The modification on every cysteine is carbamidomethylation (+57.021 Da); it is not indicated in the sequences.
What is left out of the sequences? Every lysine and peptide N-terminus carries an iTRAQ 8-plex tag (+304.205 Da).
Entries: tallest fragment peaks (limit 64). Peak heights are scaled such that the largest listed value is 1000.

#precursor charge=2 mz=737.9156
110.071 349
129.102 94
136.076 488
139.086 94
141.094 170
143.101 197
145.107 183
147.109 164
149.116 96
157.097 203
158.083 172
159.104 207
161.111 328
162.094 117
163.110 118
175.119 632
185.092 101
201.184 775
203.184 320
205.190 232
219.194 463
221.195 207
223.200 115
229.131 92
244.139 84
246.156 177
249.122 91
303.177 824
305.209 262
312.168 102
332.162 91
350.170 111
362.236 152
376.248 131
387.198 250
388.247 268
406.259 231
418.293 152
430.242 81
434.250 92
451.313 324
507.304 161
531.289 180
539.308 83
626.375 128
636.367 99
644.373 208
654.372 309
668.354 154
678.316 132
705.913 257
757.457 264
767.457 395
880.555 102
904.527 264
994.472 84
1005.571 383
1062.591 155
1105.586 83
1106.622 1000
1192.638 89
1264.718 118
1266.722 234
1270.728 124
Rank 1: TTFLITTM[+15.9949]AR (prob. 0.99)
Mods: oxidation on M8
Molecular formula: C58[13C]7H111N16[15N]O19S
Precursor mass error: -0.1 ppm
Backbone bonds with an ion: 7 of 9
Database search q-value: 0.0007
Protein: Uncharacterized protein (PHATRDRAFT_10054, B7FSH9)
Location: 154-163
Protein's organism: Phaeodactylum tricornutum
Order not fixed by the main ion series: T6-M8
Explained peaks: 175.119: y1 | 246.156: y2 | 406.259: b1 | 507.304: b2 | 654.372: b3 | 767.457: b4 | 880.555: b5 | 229.131: y2-NH3 | 430.242: y4-CH4SO | 531.289: y5-CH4SO | 644.373: y6-CH4SO | 757.457: y7-CH4SO | 904.527: y8-CH4SO | 1005.571: y9-CH4SO | 636.367: b3-H2O | 626.375: a3 | 705.913: precursor-CH4SO^2 | 305.209: cleaved tag

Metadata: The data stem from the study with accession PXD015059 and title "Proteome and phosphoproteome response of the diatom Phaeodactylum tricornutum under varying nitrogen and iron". The biological material was derived from Phaeodactylum tricornutum. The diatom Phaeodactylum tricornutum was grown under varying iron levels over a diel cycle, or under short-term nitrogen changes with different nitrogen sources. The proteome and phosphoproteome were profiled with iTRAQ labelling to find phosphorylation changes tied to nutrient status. The sample: material: cells. Digestion enzyme: trypsin. The spectra were recorded on LTQ Orbitrap Velos.